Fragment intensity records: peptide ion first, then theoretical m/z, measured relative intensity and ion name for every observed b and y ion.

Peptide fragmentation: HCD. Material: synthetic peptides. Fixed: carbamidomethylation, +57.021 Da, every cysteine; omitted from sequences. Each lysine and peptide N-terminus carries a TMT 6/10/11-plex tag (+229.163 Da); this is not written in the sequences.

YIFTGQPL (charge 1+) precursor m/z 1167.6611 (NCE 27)
(939.514 : 100) b6
(811.455 : 14) b5
(775.435 : 1) y7
(754.434 : 17) b4
(662.351 : 1) y6
(653.386 : 19) b3
(506.318 : 20) b2
(393.234 : 10) b1
(229.155 : 3) y2

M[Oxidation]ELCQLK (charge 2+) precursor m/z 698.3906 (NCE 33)
(1019.576 : 25) y6
(907.422 : 7) b5
(890.533 : 29) y5
(779.363 : 4) b4
(777.449 : 46) y4
(619.332 : 13) b3
(617.418 : 31) y3
(506.248 : 18) b2
(489.360 : 43) y2
(377.206 : 19) b1
(376.276 : 100) y1

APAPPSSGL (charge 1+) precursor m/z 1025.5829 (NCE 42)
(566.350 : 1) b4
(557.293 : 81) y6
(469.297 : 38) b3
(460.240 : 47) y5
(398.260 : 48) b2
(363.187 : 8) y4
(301.207 : 100) b1
(276.155 : 11) y3
(189.123 : 10) y2
(132.102 : 5) y1

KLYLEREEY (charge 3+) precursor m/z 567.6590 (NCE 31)
(1114.542 : 56) y8
(1001.457 : 50) y7
(838.394 : 60) y6
(760.448 : 9) b8++
(725.310 : 23) y5
(596.267 : 40) y4
(587.428 : 7) b1
(553.355 : 100) b5++
(488.833 : 69) b4++
(432.291 : 64) b3++
(350.760 : 44) b2++
(311.124 : 7) y2
(294.218 : 53) b1++
(182.081 : 41) y1

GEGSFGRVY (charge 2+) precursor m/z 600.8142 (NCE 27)
(914.437 : 6) y8
(785.394 : 28) y7
(764.378 : 11) b6
(707.356 : 30) b5
(641.341 : 9) y5
(560.288 : 28) b4
(510.277 : 29) b8++
(494.272 : 5) y4
(473.256 : 7) b3
(460.743 : 100) b7++
(416.234 : 22) b2
(281.150 : 13) y2
(182.081 : 18) y1

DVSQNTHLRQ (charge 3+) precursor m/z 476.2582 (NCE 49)
(773.399 : 2) b5
(768.411 : 2) y6
(659.356 : 6) b4
(654.368 : 2) y5
(553.320 : 9) y4
(531.298 : 21) b3
(444.266 : 39) b2
(416.262 : 44) y3
(345.197 : 100) b1
(303.178 : 9) y2
(277.164 : 4) y4++
(147.076 : 6) y1